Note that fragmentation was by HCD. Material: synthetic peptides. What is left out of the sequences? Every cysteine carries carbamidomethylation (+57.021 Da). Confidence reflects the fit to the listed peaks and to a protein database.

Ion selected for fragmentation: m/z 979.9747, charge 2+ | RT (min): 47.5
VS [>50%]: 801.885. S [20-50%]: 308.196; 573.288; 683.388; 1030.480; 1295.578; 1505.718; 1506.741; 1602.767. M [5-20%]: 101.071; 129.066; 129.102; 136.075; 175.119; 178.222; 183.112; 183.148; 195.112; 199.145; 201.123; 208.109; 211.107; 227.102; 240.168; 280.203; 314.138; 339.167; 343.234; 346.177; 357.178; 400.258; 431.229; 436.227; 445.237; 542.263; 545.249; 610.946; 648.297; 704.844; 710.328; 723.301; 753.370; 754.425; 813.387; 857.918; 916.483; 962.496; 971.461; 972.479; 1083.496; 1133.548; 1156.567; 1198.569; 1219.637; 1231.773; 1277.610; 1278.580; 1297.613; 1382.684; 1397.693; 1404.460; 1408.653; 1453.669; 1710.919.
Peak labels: 801.885: y(13)^2+ | 573.288: y(4) | 1295.578: y(10) | 308.196: int(PPL) | 1602.767: y(13) | 1505.718: y(12) | 648.297: y(10)^2+ | 971.461: p-NH3^2+ | 201.123: a(2) | 1083.496: y(8) | 339.167: b(3)-H2O | 101.071: imm Q | 357.178: b(3) | 175.119: y(1) | 211.107: b(2)-H2O | 753.370: y(12)^2+ | 1408.653: y(11) | 723.301: int(PDTFFD) | 704.844: y(11)^2+ | 436.227: y(3) | 195.112: int(PP) | 542.263: y(8)^2+
Candidate: EVQPPLPDTFFDHFNR
Estimated confidence: 99%
Modifications: none
Formula: C91H127N23O26
Theoretical neutral mass: 1957.9323 Da
Intensity explained: 57%
Bonds covered: 8 of 15
Residues whose order the peaks leave open: E1-Q3, P7-D8, T9-D12, F14-N15